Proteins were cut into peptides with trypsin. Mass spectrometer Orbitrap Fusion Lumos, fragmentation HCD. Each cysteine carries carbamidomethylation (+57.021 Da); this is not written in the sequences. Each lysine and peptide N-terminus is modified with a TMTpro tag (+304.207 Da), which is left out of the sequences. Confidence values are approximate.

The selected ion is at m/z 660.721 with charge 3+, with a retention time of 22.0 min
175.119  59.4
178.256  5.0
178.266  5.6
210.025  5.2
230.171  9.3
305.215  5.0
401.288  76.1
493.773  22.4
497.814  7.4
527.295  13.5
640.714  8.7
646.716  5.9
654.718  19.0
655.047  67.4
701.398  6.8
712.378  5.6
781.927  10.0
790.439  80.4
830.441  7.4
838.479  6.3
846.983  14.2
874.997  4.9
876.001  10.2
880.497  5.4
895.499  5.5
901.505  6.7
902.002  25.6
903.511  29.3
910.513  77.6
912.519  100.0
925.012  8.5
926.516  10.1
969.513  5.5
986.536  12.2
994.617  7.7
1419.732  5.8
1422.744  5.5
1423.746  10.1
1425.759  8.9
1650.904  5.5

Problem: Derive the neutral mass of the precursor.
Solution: 1979.141 Da = 3 × (m/z − 1.00728).

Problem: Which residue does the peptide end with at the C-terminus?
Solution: R, that is, arginine.

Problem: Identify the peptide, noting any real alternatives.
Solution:
1) AKADRENADIIR - high, 99%

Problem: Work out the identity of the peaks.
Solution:
mz,ion
790.439,b9++
401.288,y3
655.047,precursor-NH3+++
175.119,y1
903.511,b11++
493.773,y8++
654.718,precursor-H2O+++
846.983,b10++
986.536,y8
781.927,b9-NH3++
994.617,b4
830.441,y7
497.814,b4++
701.398,y6
838.479,b10-NH3++
969.513,y8-NH3
305.215,tag ion

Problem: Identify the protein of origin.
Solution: ATPase family AAA domain-containing protein 3A (Atad3a, Q925I1), residues 196 to 207.

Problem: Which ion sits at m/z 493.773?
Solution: Peak m/z 493.773 -> y8++: the last 8 residues (RENADIIR), charge 2+.

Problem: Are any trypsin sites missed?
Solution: Missed after K2 and R5; count 2.

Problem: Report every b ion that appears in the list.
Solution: b4, b9, b10 and b11.